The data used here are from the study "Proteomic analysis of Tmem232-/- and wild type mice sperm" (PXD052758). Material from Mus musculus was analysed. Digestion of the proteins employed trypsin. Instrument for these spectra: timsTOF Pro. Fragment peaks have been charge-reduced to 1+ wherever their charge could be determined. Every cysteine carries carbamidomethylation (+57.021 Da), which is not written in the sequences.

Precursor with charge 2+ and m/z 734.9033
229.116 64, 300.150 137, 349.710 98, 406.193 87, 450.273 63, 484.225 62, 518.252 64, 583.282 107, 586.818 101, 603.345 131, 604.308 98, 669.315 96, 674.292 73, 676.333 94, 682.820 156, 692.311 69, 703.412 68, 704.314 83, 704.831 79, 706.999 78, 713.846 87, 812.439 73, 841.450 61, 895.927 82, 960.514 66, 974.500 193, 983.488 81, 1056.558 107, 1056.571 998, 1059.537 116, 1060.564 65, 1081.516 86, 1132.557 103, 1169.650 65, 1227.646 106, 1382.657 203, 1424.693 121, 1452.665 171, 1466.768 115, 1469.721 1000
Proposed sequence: VEALPEQVVLESR
Assignment confidence: 90%
PTMs: none | Monoisotopic mass: 1467.7933 Da | Precursor mass error: -0.9 ppm | Explained intensity: 24% | Bond coverage: 4 of 12 | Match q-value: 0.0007 | Source protein: Nucleus accumbens-associated protein 1 (Nacc1, Q7TSZ8) | Residues: 305-317 | Taxon: Mus musculus
Peak identities:
b2: 229.116
b3: 300.150
y5: 603.345
y9: 1056.571
y10: 1169.650